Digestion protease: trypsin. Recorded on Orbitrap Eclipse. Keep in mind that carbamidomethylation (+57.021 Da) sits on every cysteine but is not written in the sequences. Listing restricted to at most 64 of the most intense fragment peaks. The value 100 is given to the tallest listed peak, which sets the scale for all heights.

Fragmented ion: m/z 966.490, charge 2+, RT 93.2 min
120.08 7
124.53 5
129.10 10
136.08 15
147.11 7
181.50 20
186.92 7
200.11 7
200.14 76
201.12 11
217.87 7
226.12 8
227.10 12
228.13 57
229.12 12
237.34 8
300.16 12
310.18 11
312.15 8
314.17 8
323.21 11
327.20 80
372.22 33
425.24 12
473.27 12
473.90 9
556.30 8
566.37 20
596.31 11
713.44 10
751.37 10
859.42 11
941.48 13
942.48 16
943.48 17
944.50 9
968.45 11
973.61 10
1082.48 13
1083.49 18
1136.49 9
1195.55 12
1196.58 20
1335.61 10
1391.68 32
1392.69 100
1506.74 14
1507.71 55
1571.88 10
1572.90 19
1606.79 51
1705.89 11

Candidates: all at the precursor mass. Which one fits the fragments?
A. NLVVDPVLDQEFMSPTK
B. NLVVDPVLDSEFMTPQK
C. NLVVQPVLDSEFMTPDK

B
b and y ions with a match: 7 for A, 10 for B and 4 for C.

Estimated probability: 99%
Assignments: b3 = 327.20, a2 = 200.14, b2 = 228.13, y3 = 372.22, y12 = 1391.68, y13 = 1506.74, y9 = 1082.48, DPVL internal = 425.24, y10 = 1195.55, y4 = 473.27, b3-NH3 = 310.18, y1-H2O = 129.10, y6 = 751.37, VVD internal = 314.17, VDP internal = 312.15, immonium F = 120.08, y1 = 147.11